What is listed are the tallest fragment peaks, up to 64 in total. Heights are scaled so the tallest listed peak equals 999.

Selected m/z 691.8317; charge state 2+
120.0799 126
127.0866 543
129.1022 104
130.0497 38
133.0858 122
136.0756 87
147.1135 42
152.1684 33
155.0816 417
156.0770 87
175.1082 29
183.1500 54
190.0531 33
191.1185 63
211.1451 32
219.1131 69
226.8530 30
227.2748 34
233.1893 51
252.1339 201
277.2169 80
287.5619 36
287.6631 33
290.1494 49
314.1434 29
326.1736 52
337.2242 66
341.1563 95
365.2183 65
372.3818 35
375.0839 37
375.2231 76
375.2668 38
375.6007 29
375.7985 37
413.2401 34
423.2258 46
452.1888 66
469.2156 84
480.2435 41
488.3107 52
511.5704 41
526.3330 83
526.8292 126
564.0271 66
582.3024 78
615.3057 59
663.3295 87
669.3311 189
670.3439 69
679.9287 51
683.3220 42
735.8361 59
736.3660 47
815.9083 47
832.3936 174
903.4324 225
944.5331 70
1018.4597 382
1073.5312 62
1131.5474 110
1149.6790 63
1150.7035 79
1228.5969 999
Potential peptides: {"GPPLDAYSIQGQH": 0.99}
Modifications: none | Formula: C61H91N17O20 | Error: -10.0 ppm | Bond coverage: 11 of 12 | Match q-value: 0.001 | Protein match: Poly(rC)-binding protein 1 (PCBP1, Q15365) | Position in protein: 216-228 | Precursor neutral mass: 1381.649 Da
Annotation: {"y1": 156.0770, "y3": 341.1563, "y4": 469.2156, "y5": 582.3024, "y6": 669.3311, "y7": 832.3936, "y8": 903.4324, "y9": 1018.4597, "y10": 1131.5474, "y11": 1228.5969, "y12++": 663.3295, "b2": 155.0816, "b3": 252.1339, "b4": 365.2183, "b5": 480.2435, "y4-NH3": 452.1888, "a2": 127.0866, "a4": 337.2242, "prec-NH3++": 683.3220, "int. PL-CO": 183.1500, "int. PL": 211.1451, "int. QGQ": 314.1434, "int. PLD": 326.1736, "int. PPLD": 423.2258, "Y immonium": 136.0756}

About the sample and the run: This one is from Homo sapiens. Experimental condition: strain: SU-DIPG35; material: cultured cells; health: diffuse intrinsic pontine glioma; medium: tumor stem medium; extract: HLA-A2 peptide pull-down (BB7.2); method: Q Exactive Plus, nanoLC-MS/MS DDA. There was no protease digestion in this experiment.